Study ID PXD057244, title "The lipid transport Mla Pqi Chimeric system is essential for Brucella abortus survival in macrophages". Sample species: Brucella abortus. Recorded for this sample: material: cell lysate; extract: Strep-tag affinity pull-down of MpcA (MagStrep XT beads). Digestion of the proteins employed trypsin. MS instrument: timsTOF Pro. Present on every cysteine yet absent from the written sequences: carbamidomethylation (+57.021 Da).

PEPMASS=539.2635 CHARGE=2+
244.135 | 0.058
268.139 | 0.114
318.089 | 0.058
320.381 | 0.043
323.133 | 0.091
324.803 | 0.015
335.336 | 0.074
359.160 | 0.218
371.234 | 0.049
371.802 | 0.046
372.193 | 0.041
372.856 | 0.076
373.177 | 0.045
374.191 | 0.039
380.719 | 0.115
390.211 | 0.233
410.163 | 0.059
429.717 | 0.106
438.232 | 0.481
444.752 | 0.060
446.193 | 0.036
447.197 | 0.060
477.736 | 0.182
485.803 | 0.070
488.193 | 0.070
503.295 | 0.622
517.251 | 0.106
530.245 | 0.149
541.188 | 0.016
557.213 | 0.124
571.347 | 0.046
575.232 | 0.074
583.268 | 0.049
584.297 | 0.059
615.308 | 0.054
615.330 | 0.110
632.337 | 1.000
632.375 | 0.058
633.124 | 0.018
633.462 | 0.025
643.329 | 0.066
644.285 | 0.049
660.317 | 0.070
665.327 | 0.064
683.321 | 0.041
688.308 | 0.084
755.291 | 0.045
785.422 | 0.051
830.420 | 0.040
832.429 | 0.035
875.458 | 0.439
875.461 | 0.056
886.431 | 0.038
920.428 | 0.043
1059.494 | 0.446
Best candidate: SDDKELSQR [high, 99%]
PTMs: none
Error: +2.4 ppm
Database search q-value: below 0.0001
Protein match: Large ribosomal subunit protein bL28 (rpmB, Q57AP2)
Position in protein: 72-80
Species: Brucella abortus
Order not fixed by the main ion series: S1-D2, S7-R9
Assigned peaks: 632.337 is y5 | 503.295 is y4 | 438.232 is y7^2+ | 875.458 is y7 | 390.211 is y3 | 380.719 is y6^2+ | 429.717 is y7-NH3^2+ | 688.308 is b6 | 575.232 is b5 | 660.317 is a6 | 318.089 is b3 | 615.308 is y5-NH3 | 446.193 is b4